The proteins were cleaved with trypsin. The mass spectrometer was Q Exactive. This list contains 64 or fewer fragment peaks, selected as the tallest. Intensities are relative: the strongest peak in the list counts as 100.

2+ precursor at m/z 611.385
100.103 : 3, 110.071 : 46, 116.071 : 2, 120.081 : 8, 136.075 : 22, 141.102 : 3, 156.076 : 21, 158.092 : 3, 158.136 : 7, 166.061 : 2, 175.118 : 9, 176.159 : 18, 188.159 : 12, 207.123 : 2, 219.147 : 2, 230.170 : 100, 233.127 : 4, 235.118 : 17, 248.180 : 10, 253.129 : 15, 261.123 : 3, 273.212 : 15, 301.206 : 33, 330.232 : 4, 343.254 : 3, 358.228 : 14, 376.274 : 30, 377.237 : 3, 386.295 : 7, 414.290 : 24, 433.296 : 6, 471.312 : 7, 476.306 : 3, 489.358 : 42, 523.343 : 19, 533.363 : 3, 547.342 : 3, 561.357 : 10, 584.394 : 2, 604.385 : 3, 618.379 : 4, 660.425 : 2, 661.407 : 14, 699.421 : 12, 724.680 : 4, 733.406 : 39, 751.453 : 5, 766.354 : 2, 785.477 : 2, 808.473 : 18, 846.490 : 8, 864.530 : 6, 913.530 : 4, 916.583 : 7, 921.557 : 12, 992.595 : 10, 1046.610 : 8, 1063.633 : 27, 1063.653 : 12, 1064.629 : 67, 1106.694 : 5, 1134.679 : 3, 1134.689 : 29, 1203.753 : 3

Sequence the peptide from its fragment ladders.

The precursor has m/z 611.385 and charge 2+, which gives a neutral mass of 1220.755 Da.

Reading the y ions from the C-terminus, with water plus a proton (19.018) as the start:
y1 376.274: +357.256 = K(+229.16)
y2 489.358: +113.084 = L/I
y3 604.385: +115.027 = D
y4 661.407: +57.022 = G
y5 808.473: +147.066 = F
y6 921.557: +113.084 = L/I
Mass difference, last y ion to MH+: 300.21 = A with the terminal +229.16

From a start of one proton (1.007), the b ions read from the N-terminal end:
b1 301.206: +300.199 = A with the terminal +229.16
b2 414.290: +113.084 = L/I
b3 561.357: +147.067 = F
b4 618.379: +57.022 = G
b5 733.406: +115.027 = D
b6 846.490: +113.084 = L/I
Gap between the last b ion and the whole peptide (MH+, less water): 357.26 = K(+229.16)

The sequence assigned to this spectrum is (tmt)-ALFGDIK(tmt), and its computed mass is 1220.753 Da. The steps do not tell L from I, so the letters chosen there are not shown by the ladders.

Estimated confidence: 0.99
Peak labels:
120.081 F immonium
230.170 tag ion
273.212 a(1)
301.206 b(1)
376.274 y(1)
386.295 a(2)
414.290 b(2)
489.358 y(2)
533.363 a(3)
561.357 b(3)
604.385 y(3)
618.379 b(4)
661.407 y(4)
733.406 b(5)
808.473 y(5)
846.490 b(6)
921.557 y(6)